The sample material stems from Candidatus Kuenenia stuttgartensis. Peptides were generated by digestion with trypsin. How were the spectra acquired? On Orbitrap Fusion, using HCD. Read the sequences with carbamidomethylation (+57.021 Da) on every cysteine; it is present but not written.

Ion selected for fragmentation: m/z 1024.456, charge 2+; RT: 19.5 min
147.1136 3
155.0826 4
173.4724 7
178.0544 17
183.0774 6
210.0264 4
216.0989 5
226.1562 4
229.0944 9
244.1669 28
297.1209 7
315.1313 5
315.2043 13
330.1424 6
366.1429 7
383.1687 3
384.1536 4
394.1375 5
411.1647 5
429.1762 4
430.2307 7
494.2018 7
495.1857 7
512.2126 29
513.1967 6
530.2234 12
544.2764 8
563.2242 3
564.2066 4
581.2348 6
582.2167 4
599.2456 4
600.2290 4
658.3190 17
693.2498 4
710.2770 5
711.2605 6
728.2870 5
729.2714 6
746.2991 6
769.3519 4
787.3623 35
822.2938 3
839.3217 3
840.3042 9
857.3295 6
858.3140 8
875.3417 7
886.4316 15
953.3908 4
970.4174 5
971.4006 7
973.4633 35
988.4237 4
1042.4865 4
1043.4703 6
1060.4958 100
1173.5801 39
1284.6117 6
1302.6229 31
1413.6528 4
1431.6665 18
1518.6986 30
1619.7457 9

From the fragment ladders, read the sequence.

The precursor appears at m/z 1024.456 with charge 2+; its neutral mass is 2046.897 Da.

Here is the y series, read from the C-terminus and starting from water plus a proton (19.018):
y1 147.1136: +128.0958 = K
y2 244.1669: +97.0533 = P
y3 315.2043: +71.0374 = A
y4 430.2307: +115.0264 = D
y5 544.2764: +114.0457 = N
y6 658.3190: +114.0426 = N
y7 787.3623: +129.0433 = E
y8 886.4316: +99.0693 = V
y9 973.4633: +87.0317 = S
y10 1060.4958: +87.0325 = S
y11 1173.5801: +113.0843 = L/I
y12 1302.6229: +129.0428 = E
y13 1431.6665: +129.0436 = E
y14 1518.6986: +87.0321 = S
y15 1619.7457: +101.0471 = T
Subtract the last y ion from the whole peptide (MH+): 428.16 = a stretch that the mass alone does not identify

Stepping through the b ions from the N-terminus, beginning from a proton (1.007):
b(n) 315.1313: +314.1240 = possibly Q + W (order not shown)
b(n) 429.1762: +114.0449 = N
b(n) 530.2234: +101.0472 = T
b(n) 746.2991: +216.0757 = possibly D + T, or E + S (order not shown)
b(n) 875.3417: +129.0426 = E
b(n) 988.4237: +113.0820 = L/I

Reading, N- to C-terminus: <314.1240>NTSEELSSVENNDAPK (unresolved stretches are given as masses). L is written for L/I.

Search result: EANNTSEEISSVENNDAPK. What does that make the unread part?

314.1240 Da is EAN, whose residues add up to 314.123.
Peptide mass: 2046.898 Da (calculated).

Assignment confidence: 99%
Peak assignments: y1+ (147.1136); b2-H2O+ (183.0774); internal-NT (216.0989); y2-H2O+ (226.1562); internal-NN (229.0944); y2+ (244.1669); b3-H2O+ (297.1209); b3+ (315.1313); y3+ (315.2043); internal-NNT (330.1424); b4-H2O+ (411.1647); b4+ (429.1762); y4+ (430.2307); b5-H2O+ (512.2126); b5-NH3+ (513.1967); b5+ (530.2234); y5+ (544.2764); b6-H2O+ (599.2456); b6-NH3+ (600.2290); y6+ (658.3190); b7-H2O+ (728.2870); b7-NH3+ (729.2714); b7+ (746.2991); y7-H2O+ (769.3519); y7+ (787.3623); b8-H2O+ (857.3295); b8-NH3+ (858.3140); b8+ (875.3417); y8+ (886.4316); b9-H2O+ (970.4174); b9-NH3+ (971.4006); y9+ (973.4633); b9+ (988.4237); y10-H2O+ (1042.4865); y10-NH3+ (1043.4703); y10+ (1060.4958); y11+ (1173.5801); y12-H2O+ (1284.6117); y12+ (1302.6229); y13-H2O+ (1413.6528); y13+ (1431.6665); y14+ (1518.6986); y15+ (1619.7457)